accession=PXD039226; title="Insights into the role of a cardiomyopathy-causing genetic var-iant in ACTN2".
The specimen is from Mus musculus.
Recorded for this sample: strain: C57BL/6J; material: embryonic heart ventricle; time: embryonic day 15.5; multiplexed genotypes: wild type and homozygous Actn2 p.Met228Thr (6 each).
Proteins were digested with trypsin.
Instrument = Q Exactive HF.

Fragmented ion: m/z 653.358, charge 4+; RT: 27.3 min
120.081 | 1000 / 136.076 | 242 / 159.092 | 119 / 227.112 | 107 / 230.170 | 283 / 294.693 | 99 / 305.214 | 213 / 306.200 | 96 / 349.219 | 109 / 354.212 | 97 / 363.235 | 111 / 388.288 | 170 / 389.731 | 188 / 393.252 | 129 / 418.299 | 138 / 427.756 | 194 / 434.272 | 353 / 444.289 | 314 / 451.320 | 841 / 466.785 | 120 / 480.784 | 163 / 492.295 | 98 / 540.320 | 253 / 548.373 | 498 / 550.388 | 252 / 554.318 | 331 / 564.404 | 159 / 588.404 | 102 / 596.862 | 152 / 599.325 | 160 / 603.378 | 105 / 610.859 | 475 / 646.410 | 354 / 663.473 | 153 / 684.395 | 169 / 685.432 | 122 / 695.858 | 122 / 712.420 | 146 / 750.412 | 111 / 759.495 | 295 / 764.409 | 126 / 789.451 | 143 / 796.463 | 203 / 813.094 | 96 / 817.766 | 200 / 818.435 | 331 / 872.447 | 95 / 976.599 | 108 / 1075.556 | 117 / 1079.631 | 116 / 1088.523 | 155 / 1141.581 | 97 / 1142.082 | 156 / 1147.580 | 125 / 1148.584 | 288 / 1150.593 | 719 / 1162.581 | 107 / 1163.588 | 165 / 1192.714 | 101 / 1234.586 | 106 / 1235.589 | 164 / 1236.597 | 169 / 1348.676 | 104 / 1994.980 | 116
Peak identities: 451.32 y1 +K(tmtpro), 548.37 y2 +P, 434.27 y4(2+) +YR, 695.86 y8(2+), 1075.56 y15(2+), 480.78 b6(2+), 554.32 b7(2+) +F, 610.86 b8(2+) +L, 684.40 b9(2+) +F, 764.41 b10(2+) +C(cam), 872.45 b12(2+) +SE, 796.46 b5-NH3, 120.08 Imm-F, 136.08 Imm-Y, 305.21 whole tag
Proposed peptides:
* (tmtpro)-RPPSAFFLFC(cam)SEYRPK(tmtpro), probability 0.99
Monoisotopic mass: 2609.4074 Da
Cleavages seen: 9 of 15
Protein: High mobility group protein B1 (Hmgb1, P63158)
Protein's organism: Mus musculus
Precursor neutral mass: 2609.403 Da